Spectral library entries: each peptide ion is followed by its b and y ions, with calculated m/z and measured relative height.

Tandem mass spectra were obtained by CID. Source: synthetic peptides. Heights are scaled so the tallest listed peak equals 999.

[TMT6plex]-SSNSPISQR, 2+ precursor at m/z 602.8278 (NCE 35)
175.119 100 y1
252.150 30 y4 2+
303.178 70 y2
317.202 200 b1
344.193 20 y6 2+
390.210 120 y3
401.214 10 y7 2+
404.234 100 b2
444.730 30 y8 2+
503.294 50 y4
518.277 390 b3
605.309 160 b4
687.378 220 y6
702.362 70 b5
801.421 180 y7
815.446 999 b6
888.453 360 y8
902.478 310 b7
1030.537 380 b8

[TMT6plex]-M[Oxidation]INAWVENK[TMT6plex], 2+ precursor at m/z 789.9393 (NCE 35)
490.290 999 b2
619.361 500 y3
718.430 500 y4
904.509 500 y5
1089.560 999 b7

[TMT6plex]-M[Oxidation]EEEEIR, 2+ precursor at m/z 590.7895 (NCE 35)
175.119 60 y1
288.203 999 y2
377.206 40 b1
417.246 150 y3
506.248 50 b2
546.288 150 y4
635.291 90 b3
675.331 100 y5
764.333 130 b4
804.373 40 y6
893.376 779 b5
1006.460 90 b6

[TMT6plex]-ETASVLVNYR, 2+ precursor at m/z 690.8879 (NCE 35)
338.182 70 y2
359.213 380 b1
452.225 120 y3
460.260 210 b2
461.261 10 y8 2+
531.298 190 b3
551.294 140 y4
618.330 320 b4
664.378 230 y5
717.398 599 b5
763.446 140 y6
830.482 999 b6
850.478 350 y7
921.515 410 y8
929.551 599 b7
1022.563 909 y9
1043.593 350 b8
1206.657 190 b9

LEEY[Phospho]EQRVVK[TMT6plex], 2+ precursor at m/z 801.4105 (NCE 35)
243.134 20 b2
372.177 50 b3
376.276 999 y1
429.790 500 y5 2+
475.344 490 y2
494.311 70 y6 2+
564.242 20 b8 2+
574.413 509 y3
613.776 40 b9 2+
615.826 839 y7 2+
680.347 619 y8 2+
730.514 460 y4
744.249 430 b5
744.868 100 y9 2+
858.572 170 y5
872.307 50 b6
987.615 60 y6
1028.408 270 b7
1127.477 220 b8
1226.545 629 b9
1230.645 30 y7
1359.687 20 y8

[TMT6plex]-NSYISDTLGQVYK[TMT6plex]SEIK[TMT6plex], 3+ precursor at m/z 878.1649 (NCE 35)
344.213 129 b1
376.276 387 y1
431.245 161 b2
489.360 306 y2
531.850 145 y5 2+
594.308 403 b3
613.381 338 y6 2+
618.402 145 y3
662.916 242 y7 2+
705.434 500 y4
707.393 419 b4
726.945 64 y8 2+
755.456 451 y9 2+
794.425 161 b5
811.998 226 y10 2+
862.522 999 y11 2+
909.452 790 b6
920.035 177 y12 2+
963.551 516 y13 2+
964.530 725 b13 2+
1008.046 161 b14 2+
1010.499 210 b7
1020.093 370 y14 2+
1062.692 226 y5
1072.567 677 b15 2+
1101.625 242 y15 2+
1123.583 145 b8
1129.109 403 b16 2+
1145.141 290 y16 2+
1180.605 113 b9
1225.756 322 y6
1308.663 145 b10
1324.824 97 y7
1407.732 81 b11
1452.883 16 y8
1509.904 81 y9
1570.795 81 b12
1724.036 16 y11
1928.053 16 b13